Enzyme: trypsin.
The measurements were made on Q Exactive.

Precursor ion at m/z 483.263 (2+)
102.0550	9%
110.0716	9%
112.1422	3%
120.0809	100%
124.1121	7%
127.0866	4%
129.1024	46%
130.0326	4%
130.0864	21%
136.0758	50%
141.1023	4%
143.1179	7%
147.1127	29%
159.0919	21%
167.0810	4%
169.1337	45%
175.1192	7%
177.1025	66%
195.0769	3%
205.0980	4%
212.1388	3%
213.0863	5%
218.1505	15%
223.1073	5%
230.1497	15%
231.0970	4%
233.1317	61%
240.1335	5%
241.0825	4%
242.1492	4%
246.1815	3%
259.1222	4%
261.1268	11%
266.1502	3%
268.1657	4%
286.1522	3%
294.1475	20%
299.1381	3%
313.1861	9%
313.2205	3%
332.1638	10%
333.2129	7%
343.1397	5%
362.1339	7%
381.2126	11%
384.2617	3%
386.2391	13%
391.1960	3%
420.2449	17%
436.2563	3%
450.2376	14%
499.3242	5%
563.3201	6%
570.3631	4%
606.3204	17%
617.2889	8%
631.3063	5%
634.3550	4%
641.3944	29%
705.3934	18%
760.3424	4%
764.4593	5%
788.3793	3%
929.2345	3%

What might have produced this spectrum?
M[+15.9949]IAALGVM[+15.9949]K (99%)

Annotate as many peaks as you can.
[(129.1024, "y1-18"), (130.0864, "y1-17"), (147.1127, "y1"), (230.1497, "y2-64"), (233.1317, "a2"), (242.1492, "int(ALG)"), (261.1268, "b2"), (268.1657, "b3-64"), (294.1475, "y2"), (313.1861, "int(AALG)"), (332.1638, "b3"), (386.2391, "y4-64"), (450.2376, "y4"), (499.3242, "y5-64"), (563.3201, "y5"), (570.3631, "y6-64"), (634.3550, "y6"), (641.3944, "y7-64"), (705.3934, "y7")]

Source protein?
Glycine reductase complex protein GrdC (grdC, S6A7X5, Treponema pedis), residues 393 to 401.

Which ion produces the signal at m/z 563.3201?
m/z 563.3201, ion y5, the last 5 residues (LGVMK), charge 1+.

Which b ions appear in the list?
b2 and b3.

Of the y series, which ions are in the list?
y1, y2, y4, y5, y6 and y7.